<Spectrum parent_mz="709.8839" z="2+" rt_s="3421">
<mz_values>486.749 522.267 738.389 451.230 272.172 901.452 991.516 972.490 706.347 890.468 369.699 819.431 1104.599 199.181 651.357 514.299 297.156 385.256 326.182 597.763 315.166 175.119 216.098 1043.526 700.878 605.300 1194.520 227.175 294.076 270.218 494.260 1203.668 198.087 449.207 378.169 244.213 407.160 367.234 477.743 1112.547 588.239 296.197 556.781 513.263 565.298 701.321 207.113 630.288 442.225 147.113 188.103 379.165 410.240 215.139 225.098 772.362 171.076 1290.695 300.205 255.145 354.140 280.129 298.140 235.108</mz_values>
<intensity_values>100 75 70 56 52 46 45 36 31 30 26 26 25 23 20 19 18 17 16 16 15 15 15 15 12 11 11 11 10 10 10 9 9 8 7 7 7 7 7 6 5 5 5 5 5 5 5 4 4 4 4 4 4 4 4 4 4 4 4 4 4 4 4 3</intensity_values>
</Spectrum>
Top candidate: QSVLTAITSTQNR
Estimated probability: 99%
Alternatives: none
Calculated mass: 1417.7525 Da
Explained intensity: 26%
Cleavages seen: 9 of 12
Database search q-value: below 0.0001
From protein: Eukaryotic peptide chain release factor subunit 1, putative (EHI_152750, C4LSV8)
Fragment annotation: 175.119 [y1]; 605.300 [y5]; 706.347 [y6]; 819.431 [y7]; 890.468 [y8]; 991.516 [y9]; 1104.599 [y10]; 1203.668 [y11]; 1290.695 [y12]; 216.098 [b2]; 315.166 [b3]; 198.087 [b2-H2O]; 297.156 [b3-H2O]; 298.140 [b3-NH3]; 410.240 [b4-H2O]; 188.103 [a2]; 700.878 [parent-H2O++]

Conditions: The sample originates from Entamoeba histolytica HM-1:IMSS. Experimental condition: strain: HM-1:IMSS; material: trophozoites; genotype: HA-EhRacM overexpression; treatment: DSP crosslinking; medium: BIS medium; extract: anti-HA co-immunoprecipitation eluate. Proteins were subjected to digestion with trypsin. MS instrument: Orbitrap Fusion Lumos.